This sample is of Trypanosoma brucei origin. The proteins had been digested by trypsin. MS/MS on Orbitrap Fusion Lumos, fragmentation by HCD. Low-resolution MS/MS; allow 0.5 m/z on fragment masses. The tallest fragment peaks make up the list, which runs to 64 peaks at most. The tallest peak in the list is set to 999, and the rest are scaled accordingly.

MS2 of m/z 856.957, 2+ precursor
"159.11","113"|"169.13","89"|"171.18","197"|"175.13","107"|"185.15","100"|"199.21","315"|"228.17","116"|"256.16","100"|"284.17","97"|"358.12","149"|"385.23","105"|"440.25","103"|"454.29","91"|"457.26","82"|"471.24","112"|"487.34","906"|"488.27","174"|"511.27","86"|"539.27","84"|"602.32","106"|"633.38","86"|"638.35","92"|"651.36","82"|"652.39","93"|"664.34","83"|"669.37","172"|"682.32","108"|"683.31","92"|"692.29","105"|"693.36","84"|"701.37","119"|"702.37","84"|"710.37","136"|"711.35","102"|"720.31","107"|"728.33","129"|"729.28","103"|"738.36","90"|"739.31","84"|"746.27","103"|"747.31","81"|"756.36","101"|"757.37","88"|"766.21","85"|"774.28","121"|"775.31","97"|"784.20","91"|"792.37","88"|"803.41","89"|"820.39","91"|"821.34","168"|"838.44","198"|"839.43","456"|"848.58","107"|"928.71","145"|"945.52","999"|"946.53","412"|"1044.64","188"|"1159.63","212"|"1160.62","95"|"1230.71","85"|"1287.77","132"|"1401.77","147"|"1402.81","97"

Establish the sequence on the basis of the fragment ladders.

Given a precursor m/z of 856.957 and a charge of 2+, the neutral mass equals 1711.899 Da.

y series read C-terminus first; origin at water plus a proton (19.018):
y1 175.13: +156.11 = R
y ion 487.34: +312.21 = a gap consistent with R + R
y ion 602.32: +114.98 = D
y ion 701.37: +99.05 = V
y ion 945.52: +244.15 = tentatively D + E, or F + P, or L/I + M, or M(+15.99) + P, order unknown
y ion 1044.64: +99.12 = V
y ion 1159.63: +114.99 = D
y ion 1230.71: +71.08 = A
y ion 1287.77: +57.06 = G
y ion 1401.77: +114.00 = N
Taking the last y ion from MH+ leaves 311.14 = a stretch of undetermined residues

b series, N-terminal end first, starting from the mass of a proton (1.007):
b2 199.21: +198.20 = tentatively P + T, or V + V, order unknown
b ion 669.37: +470.16 = a stretch of undetermined residues

Given the precursor mass, the b ion at 199.21 and the y ion at 1401.77 break bonds that are 112.93 apart: L/I

What the steps support is {198.20}LNGADV{244.15}VD{312.21}R; they leave the rest open. L = Leu or Ile.

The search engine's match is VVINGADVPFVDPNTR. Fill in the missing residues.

VV accounts for the 198.20 gap (calc. 198.137).
PF accounts for the 244.15 gap (calc. 244.121).
PNT accounts for the 312.21 gap (calc. 312.143).
Total: 1711.889 Da calculated, 1711.899 Da from the precursor.

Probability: 99%
Labelled peaks:
* 171.18 = a2
* 175.13 = y1
* 199.21 = b2
* 487.34 = y4
* 488.27 = y4 isotope
* 602.32 = y5
* 651.36 = b7-H2O
* 652.39 = b7-NH3
* 669.37 = b7
* 701.37 = y6
* 945.52 = y8
* 946.53 = y8 isotope
* 1044.64 = y9
* 1159.63 = y10
* 1160.62 = y10 isotope
* 1230.71 = y11
* 1287.77 = y12
* 1401.77 = y13
* 1402.81 = y13 isotope